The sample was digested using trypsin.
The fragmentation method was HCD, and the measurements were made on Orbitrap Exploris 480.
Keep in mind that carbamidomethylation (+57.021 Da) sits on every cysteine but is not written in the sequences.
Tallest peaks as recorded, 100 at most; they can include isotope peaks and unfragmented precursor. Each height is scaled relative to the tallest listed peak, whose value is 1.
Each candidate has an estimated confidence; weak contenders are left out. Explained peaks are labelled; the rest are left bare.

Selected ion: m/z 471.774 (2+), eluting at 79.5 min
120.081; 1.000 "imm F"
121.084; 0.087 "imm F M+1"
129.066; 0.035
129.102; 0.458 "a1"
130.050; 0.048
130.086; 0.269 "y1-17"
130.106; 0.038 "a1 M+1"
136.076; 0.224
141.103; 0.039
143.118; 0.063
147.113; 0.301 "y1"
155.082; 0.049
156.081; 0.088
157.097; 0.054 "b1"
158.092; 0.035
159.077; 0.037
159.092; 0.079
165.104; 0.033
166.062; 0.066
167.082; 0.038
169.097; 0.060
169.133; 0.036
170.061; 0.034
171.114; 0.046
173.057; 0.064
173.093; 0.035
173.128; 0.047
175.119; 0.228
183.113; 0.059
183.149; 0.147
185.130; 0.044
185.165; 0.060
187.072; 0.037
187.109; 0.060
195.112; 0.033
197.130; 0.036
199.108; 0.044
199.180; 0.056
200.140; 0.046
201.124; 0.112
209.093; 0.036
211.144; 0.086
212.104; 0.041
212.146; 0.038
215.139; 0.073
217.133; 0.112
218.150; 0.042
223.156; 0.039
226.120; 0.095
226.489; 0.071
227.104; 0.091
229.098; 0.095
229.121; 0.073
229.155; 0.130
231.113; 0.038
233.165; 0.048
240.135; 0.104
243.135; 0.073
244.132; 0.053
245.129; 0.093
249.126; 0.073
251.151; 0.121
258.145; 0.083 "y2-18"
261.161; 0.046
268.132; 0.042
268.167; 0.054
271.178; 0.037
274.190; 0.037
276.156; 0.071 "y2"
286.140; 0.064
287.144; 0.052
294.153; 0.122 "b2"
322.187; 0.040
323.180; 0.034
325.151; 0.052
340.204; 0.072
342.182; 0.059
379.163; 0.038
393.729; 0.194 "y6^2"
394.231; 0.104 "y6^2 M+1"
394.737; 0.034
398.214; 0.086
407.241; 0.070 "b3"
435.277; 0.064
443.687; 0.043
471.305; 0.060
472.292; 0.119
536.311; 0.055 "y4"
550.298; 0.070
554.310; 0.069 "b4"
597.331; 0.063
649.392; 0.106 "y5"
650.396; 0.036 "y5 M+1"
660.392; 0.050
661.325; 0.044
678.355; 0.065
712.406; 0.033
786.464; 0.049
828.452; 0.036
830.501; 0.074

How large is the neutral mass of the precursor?
941.533 Da, calculated as (m/z − 1.00728) × 2.

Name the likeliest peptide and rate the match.
[Carbamyl]-IHLFLEK
Certainty: fairly high

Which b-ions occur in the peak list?
b1, b2, b3 and b4.

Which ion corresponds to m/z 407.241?
For m/z 407.241, the assignment is b3: the first 3 residues (IHL), charge 1+.

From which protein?
glycine--tRNA ligase (GRS1, A0ABP0B109, Sporothrix eucalyptigena), residues 340 to 346.